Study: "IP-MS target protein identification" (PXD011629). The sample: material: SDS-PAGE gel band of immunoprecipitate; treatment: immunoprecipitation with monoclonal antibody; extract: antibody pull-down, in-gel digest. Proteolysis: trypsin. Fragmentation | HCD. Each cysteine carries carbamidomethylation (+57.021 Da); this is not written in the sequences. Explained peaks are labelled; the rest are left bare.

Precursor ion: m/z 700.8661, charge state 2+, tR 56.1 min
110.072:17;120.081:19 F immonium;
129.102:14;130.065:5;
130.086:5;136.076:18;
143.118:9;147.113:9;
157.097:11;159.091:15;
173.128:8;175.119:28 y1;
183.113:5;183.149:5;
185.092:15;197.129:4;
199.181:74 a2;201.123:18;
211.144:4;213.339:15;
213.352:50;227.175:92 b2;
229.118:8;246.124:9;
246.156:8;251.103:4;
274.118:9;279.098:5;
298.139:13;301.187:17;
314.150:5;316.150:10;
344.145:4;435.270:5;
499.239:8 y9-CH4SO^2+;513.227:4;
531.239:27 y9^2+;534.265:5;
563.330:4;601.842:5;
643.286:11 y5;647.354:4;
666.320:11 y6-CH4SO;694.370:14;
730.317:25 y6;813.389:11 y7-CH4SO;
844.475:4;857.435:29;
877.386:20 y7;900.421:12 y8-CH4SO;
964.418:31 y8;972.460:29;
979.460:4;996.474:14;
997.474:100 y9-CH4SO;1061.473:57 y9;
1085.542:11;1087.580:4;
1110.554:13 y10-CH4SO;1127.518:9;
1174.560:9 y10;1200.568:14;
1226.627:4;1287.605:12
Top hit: ILLPSFSSFM[Oxidation]SR
Est. probability: 0.99
Intensity explained: 53% | Taxon: Homo sapiens | Residues the ladder does not order: S8-S11
Looks chimeric with: LSDLDYMQFIR, 2+, precursor 700.85. Ions: b2 201.12, b3 316.15, y3 435.27, y4 563.33, y5 694.37, y6 857.44, y7 972.46, y8 1085.54, y9 1200.57, y10 1287.61